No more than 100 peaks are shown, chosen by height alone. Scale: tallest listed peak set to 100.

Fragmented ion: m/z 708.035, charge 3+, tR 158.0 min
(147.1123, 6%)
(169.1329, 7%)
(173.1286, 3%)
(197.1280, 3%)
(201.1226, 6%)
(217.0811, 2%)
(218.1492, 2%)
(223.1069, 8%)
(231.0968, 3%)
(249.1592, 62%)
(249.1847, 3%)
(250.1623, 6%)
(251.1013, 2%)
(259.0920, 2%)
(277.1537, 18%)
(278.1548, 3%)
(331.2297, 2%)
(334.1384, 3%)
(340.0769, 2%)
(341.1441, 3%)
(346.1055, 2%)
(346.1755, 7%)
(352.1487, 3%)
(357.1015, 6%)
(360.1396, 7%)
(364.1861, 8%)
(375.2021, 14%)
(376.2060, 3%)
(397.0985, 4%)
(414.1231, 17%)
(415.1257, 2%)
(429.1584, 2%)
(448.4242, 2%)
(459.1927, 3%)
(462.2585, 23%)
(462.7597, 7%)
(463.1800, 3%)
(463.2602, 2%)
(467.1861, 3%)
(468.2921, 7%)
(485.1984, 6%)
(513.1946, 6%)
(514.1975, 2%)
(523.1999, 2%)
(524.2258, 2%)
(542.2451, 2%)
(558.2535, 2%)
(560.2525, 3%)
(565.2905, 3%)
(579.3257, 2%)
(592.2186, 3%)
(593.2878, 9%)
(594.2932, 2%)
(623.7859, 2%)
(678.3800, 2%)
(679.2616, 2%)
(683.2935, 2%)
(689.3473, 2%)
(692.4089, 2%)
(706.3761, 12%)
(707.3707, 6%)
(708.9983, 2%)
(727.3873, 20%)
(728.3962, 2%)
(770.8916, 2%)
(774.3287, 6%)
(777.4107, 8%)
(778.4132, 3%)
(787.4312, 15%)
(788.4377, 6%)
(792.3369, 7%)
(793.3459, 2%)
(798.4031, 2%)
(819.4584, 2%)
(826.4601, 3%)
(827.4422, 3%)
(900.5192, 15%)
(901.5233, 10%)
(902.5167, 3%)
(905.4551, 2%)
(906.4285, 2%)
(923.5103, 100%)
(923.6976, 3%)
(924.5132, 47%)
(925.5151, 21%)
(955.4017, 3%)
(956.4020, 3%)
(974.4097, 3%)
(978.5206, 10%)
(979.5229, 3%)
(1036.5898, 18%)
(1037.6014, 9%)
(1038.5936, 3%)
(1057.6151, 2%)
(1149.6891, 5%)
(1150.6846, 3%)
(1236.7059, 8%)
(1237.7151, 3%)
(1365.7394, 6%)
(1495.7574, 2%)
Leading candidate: YLSYTEESLLPVMQHLAK (almost certain)
Matched intensity: 65%
Cleavages seen: 13 of 17
Protein match: G2/mitotic-specific cyclin-B1 (CCNB1, P14635)
Residues: 368-385
Species: Homo sapiens
Residues whose order the peaks leave open: Y1-L2, Y4-E6, M13-Q14
Marked peaks:
  147.1123 y(1)+
  169.1329 internal PV-CO
  197.1280 internal PV
  201.1226 y(2)-NH3+
  217.0811 internal ES
  218.1492 y(2)+
  223.1069 internal SY-CO
  231.0968 internal TE
  249.1592 a(2)+
  250.1623 a(2)+ 13C
  251.1013 internal SY
  259.0920 internal EE
  277.1537 b(2)+
  278.1548 b(2)+ 13C
  331.2297 y(3)+
  334.1384 internal SYT-H2O
  346.1755 b(3)-H2O+
  352.1487 internal SYT
  360.1396 internal TEE
  364.1861 b(3)+
  462.2585 y(8)++
  462.7597 y(8)++ 13C
  463.2602 y(8)++ 13C2
  468.2921 y(4)+
  523.1999 internal YTEE
  579.3257 y(5)-NH3+
  593.2878 internal PVMQH
  594.2932 internal PVMQH 13C
  727.3873 y(6)+
  728.3962 y(6)+ 13C
  826.4601 y(7)+
  923.5103 y(8)+
  924.5132 y(8)+ 13C
  925.5151 y(8)+ 13C2
  955.4017 b(8)-H2O+
  956.4020 b(8)-H2O+ 13C
  1036.5898 y(9)+
  1037.6014 y(9)+ 13C
  1149.6891 y(10)+
  1150.6846 y(10)+ 13C
  1236.7059 y(11)+
  1237.7151 y(11)+ 13C
  1365.7394 y(12)+

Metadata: Material from Homo sapiens was analysed. Fragmentation method: HCD.